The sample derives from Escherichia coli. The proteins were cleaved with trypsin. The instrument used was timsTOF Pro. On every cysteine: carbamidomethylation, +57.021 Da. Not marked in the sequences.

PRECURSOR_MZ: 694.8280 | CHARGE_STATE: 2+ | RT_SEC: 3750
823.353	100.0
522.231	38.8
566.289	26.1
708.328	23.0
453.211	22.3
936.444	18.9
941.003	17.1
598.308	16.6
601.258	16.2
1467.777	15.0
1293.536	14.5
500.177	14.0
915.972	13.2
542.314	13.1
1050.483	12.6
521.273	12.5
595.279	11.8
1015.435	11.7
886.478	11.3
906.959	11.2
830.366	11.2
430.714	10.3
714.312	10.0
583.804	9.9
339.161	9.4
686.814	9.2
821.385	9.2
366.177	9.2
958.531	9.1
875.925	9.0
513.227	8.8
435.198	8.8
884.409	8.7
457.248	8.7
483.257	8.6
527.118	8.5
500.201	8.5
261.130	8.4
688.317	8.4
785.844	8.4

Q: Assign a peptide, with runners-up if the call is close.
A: [Gln->pyro-Glu]-QNLNIDSVSEMR - very strong

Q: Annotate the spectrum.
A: 339.161 [b3] | 435.198 [y3] | 453.211 [b4] | 522.231 [y4] | 566.289 [b5] | 708.328 [y6] | 823.353 [y7] | 936.444 [y8] | 1050.483 [y9]

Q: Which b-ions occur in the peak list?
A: b3, b4 and b5.